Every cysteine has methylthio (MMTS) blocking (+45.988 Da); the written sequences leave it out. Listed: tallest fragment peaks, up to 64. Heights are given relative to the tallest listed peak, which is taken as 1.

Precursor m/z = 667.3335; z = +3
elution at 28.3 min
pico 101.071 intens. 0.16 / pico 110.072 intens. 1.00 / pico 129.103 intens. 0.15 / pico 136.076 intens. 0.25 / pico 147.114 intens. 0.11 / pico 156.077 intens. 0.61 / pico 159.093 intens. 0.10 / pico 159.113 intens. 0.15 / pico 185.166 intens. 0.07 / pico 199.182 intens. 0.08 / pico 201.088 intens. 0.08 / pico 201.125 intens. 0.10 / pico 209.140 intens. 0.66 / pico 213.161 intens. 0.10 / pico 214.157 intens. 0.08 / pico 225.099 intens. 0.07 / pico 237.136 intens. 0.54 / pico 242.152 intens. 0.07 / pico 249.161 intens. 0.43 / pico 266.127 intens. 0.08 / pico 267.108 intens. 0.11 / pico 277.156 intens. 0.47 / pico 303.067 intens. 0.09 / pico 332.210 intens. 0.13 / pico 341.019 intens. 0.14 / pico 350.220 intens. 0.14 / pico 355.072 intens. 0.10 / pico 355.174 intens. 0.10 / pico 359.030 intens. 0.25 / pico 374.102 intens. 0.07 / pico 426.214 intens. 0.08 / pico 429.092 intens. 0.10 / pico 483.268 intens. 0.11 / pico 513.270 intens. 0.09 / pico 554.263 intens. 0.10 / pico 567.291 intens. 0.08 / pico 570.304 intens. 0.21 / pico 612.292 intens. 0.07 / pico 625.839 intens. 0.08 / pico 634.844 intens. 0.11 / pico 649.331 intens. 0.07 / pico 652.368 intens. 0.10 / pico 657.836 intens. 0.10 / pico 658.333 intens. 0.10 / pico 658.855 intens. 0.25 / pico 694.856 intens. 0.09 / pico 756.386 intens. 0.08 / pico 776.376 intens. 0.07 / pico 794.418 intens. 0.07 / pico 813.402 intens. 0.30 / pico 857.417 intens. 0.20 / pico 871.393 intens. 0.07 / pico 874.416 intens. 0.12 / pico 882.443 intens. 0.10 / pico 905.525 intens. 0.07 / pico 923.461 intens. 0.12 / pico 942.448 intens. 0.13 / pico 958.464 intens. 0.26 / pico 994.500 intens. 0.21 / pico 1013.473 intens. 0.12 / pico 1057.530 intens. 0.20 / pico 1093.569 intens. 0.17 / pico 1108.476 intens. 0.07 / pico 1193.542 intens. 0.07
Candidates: {"HVIVTTGVGQHQMWAAQH": "fairly confident, 90%"}
PTMs: none
Intensity explained: 40%
Cleavages seen: 8 of 17
From protein: Acetolactate synthase catalytic subunit, mitochondrial (ILV2, P07342)
Residues: 490-507
Organism: Saccharomyces cerevisiae
Precursor neutral mass: 1998.979 Da
Peak labels: 101.071 is imm(Q), 110.072 is imm(H), 156.077 is y1, 159.093 is imm(W), 209.140 is a2, 237.136 is b2, 266.127 is y2-H2O, 267.108 is y2-NH3, 332.210 is b3-H2O, 350.220 is b3, 355.174 is y3, 426.214 is y4, 612.292 is y5, 694.856 is b13++, 871.393 is y7, 882.443 is y16++, 923.461 is y17-NH3++, 1193.542 is y10

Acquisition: Sample species: Saccharomyces cerevisiae. Sample details: material: mitochondria; method: Orbitrap Exploris 480, DDA positive mode. Digest: trypsin.